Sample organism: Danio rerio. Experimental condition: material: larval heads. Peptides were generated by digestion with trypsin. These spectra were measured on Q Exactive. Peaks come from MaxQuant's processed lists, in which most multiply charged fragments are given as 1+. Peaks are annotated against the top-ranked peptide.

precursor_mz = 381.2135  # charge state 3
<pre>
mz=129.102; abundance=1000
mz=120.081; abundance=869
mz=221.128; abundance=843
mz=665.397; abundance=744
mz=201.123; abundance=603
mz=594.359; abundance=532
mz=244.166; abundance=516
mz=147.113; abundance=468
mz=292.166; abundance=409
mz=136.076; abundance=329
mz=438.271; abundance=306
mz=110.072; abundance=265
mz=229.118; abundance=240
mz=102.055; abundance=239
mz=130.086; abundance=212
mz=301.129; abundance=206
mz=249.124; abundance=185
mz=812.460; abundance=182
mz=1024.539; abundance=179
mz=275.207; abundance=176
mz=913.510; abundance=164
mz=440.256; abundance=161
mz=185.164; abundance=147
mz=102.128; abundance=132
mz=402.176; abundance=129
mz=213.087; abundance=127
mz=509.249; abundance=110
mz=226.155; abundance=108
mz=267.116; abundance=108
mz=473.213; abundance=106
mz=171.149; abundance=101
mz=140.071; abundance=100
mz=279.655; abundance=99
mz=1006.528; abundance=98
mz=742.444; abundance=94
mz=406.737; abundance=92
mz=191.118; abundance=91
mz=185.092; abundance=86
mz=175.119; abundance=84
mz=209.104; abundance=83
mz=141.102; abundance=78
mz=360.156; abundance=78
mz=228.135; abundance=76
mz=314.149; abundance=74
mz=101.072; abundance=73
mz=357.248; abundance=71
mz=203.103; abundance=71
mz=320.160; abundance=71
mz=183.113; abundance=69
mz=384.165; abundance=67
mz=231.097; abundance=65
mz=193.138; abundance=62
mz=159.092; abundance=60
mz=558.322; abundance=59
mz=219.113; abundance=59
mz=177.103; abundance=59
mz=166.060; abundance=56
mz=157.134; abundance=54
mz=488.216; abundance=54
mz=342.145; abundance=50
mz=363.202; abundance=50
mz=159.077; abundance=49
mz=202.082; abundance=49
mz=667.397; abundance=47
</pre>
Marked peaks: 102.055: imm. E, 120.081: imm. F, 129.102: y(1)-H2O, 130.086: y(1)-NH3, 136.076: imm. Y, 147.113: y(1), 191.118: int(FA-CO), 201.123: a(2), 203.103: int(ET-CO), 213.087: int(ET-H2O), 219.113: int(FA), 221.128: int(TF-CO), 228.135: int(AGV), 229.118: b(2), 231.097: int(ET), 249.124: int(TF), 275.207: y(2), 292.166: int(YK), 320.160: int(TFA), 406.737: y(7)²⁺, 438.271: y(3), 594.359: y(5), 665.397: y(6), 812.460: y(7), 913.510: y(8), 1024.539: y(9)-H2O
Candidate peptides: {"VETFAGVYKK": "very strong"}
Mods: none
Elemental formula: C54H84N12O15
Share of listed intensity explained: 68%
Bond coverage: 7 of 9
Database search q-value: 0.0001
Source protein: Small ribosomal subunit protein eS7 (rps7, P62084)
Location: 170-179
Neutral mass: 1140.619 Da
Stretches of unproven order: V1-E2, G6-V7